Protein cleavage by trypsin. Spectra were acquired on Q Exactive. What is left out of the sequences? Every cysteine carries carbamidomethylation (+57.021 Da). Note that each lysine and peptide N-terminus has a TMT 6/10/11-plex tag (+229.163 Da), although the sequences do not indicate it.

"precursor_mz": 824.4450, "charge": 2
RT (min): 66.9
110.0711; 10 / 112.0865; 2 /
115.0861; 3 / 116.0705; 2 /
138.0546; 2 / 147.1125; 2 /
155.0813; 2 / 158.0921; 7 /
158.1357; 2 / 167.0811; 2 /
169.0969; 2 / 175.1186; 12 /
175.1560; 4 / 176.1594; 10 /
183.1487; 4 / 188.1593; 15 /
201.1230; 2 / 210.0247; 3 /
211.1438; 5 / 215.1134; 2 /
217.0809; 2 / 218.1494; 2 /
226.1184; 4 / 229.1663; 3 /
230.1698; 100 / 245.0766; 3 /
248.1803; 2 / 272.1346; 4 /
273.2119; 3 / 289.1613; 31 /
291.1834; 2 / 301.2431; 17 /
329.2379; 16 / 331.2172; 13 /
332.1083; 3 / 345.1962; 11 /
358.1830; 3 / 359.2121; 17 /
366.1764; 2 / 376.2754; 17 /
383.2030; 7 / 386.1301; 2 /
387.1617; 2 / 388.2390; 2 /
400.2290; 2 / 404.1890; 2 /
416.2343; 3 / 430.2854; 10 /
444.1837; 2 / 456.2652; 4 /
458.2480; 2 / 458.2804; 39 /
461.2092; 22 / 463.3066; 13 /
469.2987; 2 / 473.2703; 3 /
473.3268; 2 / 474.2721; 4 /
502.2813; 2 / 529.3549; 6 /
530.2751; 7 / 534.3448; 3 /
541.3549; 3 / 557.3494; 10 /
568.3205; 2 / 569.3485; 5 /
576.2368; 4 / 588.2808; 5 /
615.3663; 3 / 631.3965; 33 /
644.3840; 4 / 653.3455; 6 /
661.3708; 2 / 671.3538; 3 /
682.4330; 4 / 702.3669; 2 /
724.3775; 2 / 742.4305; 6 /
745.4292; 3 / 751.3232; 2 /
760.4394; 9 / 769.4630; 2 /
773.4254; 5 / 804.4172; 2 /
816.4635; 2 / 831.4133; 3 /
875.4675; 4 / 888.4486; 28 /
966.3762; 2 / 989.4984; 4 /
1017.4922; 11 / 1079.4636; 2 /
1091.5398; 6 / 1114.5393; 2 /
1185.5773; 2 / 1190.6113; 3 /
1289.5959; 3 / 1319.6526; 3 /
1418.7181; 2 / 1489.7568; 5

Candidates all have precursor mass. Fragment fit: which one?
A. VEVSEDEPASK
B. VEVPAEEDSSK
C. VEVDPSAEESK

Answer: A, VEVSEDEPASK.

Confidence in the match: high
Ion assignments: 230.1698 = intact tag, 458.2804 = b2, 631.3965 = y4, 888.4486 = b6, 301.2431 = a1, 376.2754 = y1, 329.2379 = b1, 463.3066 = y2, 1017.4922 = b7, 430.2854 = a2, 557.3494 = b3, 760.4394 = y5, 1091.5398 = y8, 529.3549 = a3, 742.4305 = y5-H2O, 773.4254 = b5, 644.3840 = b4, 875.4675 = y6, 989.4984 = a7, 332.1083 = SED internal, 534.3448 = y3, 1319.6526 = y10, 745.4292 = a5, 1190.6113 = y9, 1185.5773 = b9, 1114.5393 = b8